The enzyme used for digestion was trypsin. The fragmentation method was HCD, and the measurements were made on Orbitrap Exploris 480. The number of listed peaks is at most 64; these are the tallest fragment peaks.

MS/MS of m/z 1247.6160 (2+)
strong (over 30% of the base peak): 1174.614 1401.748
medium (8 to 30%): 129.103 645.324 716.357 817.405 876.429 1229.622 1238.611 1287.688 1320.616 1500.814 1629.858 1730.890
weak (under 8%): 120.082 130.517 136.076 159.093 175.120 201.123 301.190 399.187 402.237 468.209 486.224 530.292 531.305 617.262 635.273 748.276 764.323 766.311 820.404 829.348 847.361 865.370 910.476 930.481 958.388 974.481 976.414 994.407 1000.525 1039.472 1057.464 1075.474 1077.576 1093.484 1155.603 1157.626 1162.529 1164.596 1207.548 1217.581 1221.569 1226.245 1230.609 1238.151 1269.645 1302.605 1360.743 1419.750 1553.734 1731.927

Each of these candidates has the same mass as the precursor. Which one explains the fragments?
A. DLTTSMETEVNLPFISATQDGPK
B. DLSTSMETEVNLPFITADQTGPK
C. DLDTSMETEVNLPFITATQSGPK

DLSTSMETEVNLPFITADQTGPK, listed as B. Series b and y, matched ions: 3 for A, 20 for B and 1 for C.

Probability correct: 99%
Ions assigned: 301.190 y3, 402.237 y4, 530.292 y5, 645.324 y6, 716.357 y7, 817.405 y8, 930.481 y9, 1077.576 y10, 1174.614 y11, 1287.688 y12, 1401.748 y13, 1500.814 y14, 1629.858 y15, 1730.890 y16, 635.273 b6, 764.323 b7, 865.370 b8, 994.407 b9, 1093.484 b10, 1320.616 b12, 129.103 y1-H2O, 399.187 b4-H2O, 486.224 b5-H2O, 617.262 b6-H2O, 847.361 b8-H2O, 976.414 b9-H2O, 1075.474 b10-H2O, 1302.605 b12-H2O, 201.123 a2, 1238.611 precursor-H2O^2, 120.082 imm(F)